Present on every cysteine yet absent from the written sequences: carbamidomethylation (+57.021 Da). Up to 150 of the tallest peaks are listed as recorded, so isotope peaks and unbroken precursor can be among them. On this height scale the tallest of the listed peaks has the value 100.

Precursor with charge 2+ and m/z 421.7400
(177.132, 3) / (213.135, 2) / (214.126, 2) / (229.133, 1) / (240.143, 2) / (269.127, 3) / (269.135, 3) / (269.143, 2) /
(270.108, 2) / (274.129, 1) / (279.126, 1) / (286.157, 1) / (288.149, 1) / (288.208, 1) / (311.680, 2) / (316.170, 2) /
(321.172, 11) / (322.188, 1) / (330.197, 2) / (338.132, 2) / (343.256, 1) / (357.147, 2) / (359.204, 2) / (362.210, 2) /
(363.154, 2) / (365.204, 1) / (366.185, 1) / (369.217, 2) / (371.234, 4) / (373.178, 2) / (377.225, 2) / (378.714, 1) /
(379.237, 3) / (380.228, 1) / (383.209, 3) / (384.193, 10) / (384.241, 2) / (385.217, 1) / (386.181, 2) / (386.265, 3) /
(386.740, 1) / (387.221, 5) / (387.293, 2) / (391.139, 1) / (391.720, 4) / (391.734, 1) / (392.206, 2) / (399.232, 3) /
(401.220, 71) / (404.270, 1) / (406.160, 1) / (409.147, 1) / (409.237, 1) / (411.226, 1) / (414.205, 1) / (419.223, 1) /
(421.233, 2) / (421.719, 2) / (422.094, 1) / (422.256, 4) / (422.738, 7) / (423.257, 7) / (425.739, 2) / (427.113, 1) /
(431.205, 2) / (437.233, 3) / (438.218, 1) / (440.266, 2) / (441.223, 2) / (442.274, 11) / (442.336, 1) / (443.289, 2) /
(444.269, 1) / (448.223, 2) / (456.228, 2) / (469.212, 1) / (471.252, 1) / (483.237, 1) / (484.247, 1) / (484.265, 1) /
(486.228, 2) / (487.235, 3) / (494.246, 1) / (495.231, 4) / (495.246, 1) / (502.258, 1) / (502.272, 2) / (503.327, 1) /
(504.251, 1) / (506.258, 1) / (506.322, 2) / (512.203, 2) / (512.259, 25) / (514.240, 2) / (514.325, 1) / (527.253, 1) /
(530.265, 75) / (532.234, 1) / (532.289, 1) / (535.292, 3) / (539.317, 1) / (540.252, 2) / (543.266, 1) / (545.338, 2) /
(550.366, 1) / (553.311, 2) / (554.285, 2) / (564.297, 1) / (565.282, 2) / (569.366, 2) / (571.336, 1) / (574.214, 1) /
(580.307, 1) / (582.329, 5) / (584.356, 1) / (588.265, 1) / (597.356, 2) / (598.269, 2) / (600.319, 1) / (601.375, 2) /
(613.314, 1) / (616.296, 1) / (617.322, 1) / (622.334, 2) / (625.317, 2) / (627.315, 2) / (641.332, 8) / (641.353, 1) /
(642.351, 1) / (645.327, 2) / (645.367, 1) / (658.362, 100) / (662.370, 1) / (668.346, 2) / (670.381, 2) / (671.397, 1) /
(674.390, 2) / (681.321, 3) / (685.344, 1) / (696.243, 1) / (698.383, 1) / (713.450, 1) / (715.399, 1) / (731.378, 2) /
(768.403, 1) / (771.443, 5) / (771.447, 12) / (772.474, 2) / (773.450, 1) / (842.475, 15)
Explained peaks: y3 = 401.220 | y4 = 530.265 | y5 = 658.362 | y6 = 771.443 | b4 = 442.274 | y2-H2O = 286.157 | y3-H2O = 383.209 | y3-NH3 = 384.193 | y4-H2O = 512.259 | y5-NH3 = 641.332 | y5-NH3++ = 321.172 | y6-H2O++ = 377.225 | internal-LKE = 371.234 | internal-KEPE = 484.247
First choice: ALKEPER (high, 99%)
Theoretical neutral mass: 841.4658 Da
Error: -0.4 ppm
Share of listed intensity explained: 56%
Cleavages seen: 4 of 6
Residues the ladder does not order: P5-R7

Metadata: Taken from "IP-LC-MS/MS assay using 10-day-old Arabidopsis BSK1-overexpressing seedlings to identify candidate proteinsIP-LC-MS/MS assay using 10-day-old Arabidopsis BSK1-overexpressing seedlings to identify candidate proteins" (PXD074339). The material is from Arabidopsis thaliana. Sample details: material: seedlings; time: 10 days; extract: anti-GFP immunoprecipitation. The enzyme used for digestion was trypsin. How were the spectra acquired? On timsTOF Pro, using CID.